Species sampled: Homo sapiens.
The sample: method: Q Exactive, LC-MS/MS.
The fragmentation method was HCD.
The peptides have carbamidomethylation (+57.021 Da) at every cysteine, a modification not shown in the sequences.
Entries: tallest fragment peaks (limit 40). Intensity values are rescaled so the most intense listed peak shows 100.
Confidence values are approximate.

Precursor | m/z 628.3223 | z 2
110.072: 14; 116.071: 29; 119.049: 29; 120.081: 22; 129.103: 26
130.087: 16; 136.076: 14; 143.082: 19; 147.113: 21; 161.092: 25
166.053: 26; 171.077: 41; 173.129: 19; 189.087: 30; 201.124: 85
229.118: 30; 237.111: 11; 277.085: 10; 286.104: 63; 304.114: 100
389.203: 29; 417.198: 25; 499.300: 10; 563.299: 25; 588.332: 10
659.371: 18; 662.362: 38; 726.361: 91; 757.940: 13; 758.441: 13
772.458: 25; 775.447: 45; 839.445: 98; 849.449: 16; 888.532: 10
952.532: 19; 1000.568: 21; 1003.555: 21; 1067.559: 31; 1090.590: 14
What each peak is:
y1 +M[Oxidation]	166.053
y4 +RLQ	563.299
y5 +Y	726.361
y6 +L	839.445
y7 +I	952.532
y8 +D	1067.559
b2 +ST	189.087
b3 +D	304.114
b4 +I	417.198
b7 +LYR	849.449
b9 +LQ	1090.590
y2-NH3	277.085
y4-CH4SO	499.300
y5-CH4SO	662.362
y6-CH4SO	775.447
y7-CH4SO	888.532
y8-CH4SO	1003.555
b2-H2O	171.077
b3-H2O	286.104
a2	161.092
a4	389.203
int DI-CO	201.124
int DI	229.118
Imm-Y	136.076
Peptide: STDILYRLQM[Oxidation] [99%]
Mods: oxidation on M10
Calculated mass: 1254.6278 Da
Backbone bonds with an ion: 7 of 9
Measured neutral mass: 1254.630 Da
Order taken from the database: S1-T2, L8-Q9